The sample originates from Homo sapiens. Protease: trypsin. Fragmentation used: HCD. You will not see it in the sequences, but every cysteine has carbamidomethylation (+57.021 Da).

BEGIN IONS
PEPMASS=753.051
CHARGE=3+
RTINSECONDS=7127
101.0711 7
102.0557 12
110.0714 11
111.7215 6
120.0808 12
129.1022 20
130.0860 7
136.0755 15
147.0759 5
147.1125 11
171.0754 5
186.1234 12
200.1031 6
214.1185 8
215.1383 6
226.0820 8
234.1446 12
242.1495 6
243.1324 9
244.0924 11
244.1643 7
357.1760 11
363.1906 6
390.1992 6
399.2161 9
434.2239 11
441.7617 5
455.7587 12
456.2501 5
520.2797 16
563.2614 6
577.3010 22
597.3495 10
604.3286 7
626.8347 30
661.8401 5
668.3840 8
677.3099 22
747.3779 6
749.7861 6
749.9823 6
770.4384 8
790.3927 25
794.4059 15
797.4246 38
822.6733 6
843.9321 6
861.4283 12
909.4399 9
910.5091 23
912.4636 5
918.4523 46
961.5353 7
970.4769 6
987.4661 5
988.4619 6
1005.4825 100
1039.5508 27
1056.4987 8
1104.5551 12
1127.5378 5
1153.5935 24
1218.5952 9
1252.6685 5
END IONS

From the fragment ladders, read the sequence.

Precursor m/z = 753.051, charge = 3+, neutral mass = 2256.131 Da.

y series, C-terminal residue first, counted from water plus a proton (19.018):
y1 147.1125: +128.0947 = K
y2 234.1446: +87.0321 = S
y3 363.1906: +129.0460 = E
y4 434.2239: +71.0333 = A
y5 563.2614: +129.0375 = E
y6 677.3099: +114.0485 = N
y7 790.3927: +113.0828 = L/I
y8 861.4283: +71.0356 = A
y9 918.4523: +57.0240 = G
y10 1005.4825: +87.0302 = S
y11 1104.5551: +99.0726 = V
y12 1218.5952: +114.0401 = N
Subtracting the last y ion from MH+: 1038.54 = an unassigned stretch

b ions read from the N-terminal end; the starting point is a proton (1.007):
b2 242.1495: +241.1422 = a gap, perhaps L/I + Q
b(n) 597.3495: +355.2000 = an unassigned stretch
b(n) 668.3840: +71.0345 = A
b(n) 797.4246: +129.0406 = E
b(n) 910.5091: +113.0845 = L/I
b(n) 1039.5508: +129.0417 = E
b(n) 1153.5935: +114.0427 = N
b(n) 1252.6685: +99.0750 = V

Together the steps give {241.1422}{355.2000}AELENVSGALNEAESK, with each open stretch written as its mass. Each L may be isoleucine.

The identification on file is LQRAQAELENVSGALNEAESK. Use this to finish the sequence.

- LQ: calculated 241.143, observed 241.1422
- RAQ: calculated 355.197, observed 355.2000
Its calculated mass is 2256.135 Da, and the precursor gives 2256.131.

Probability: 99%
Ions assigned: 147.1125 y1; 234.1446 y2; 363.1906 y3; 434.2239 y4; 563.2614 y5; 677.3099 y6; 790.3927 y7; 861.4283 y8; 918.4523 y9; 1005.4825 y10; 1104.5551 y11; 1218.5952 y12; 242.1495 b2; 597.3495 b5; 668.3840 b6; 797.4246 b7; 399.2161 b7^2; 910.5091 b8; 455.7587 b8^2; 1039.5508 b9; 520.2797 b9^2; 1153.5935 b10; 577.3010 b10^2; 1252.6685 b11; 626.8347 b11^2; 912.4636 b17^2; 129.1022 y1-H2O; 130.0860 y1-NH3; 987.4661 y10-H2O; 988.4619 y10-NH3; 661.8401 b12-NH3^2; 747.3779 precursor-NH3^3; 186.1234 int NV-CO; 200.1031 int AQ; 214.1185 int NV; 215.1383 int EL-CO; 226.0820 int EN-H2O; 243.1324 int EL; 244.0924 int EN; 357.1760 int LEN; 101.0711 imm. Q; 102.0557 imm. E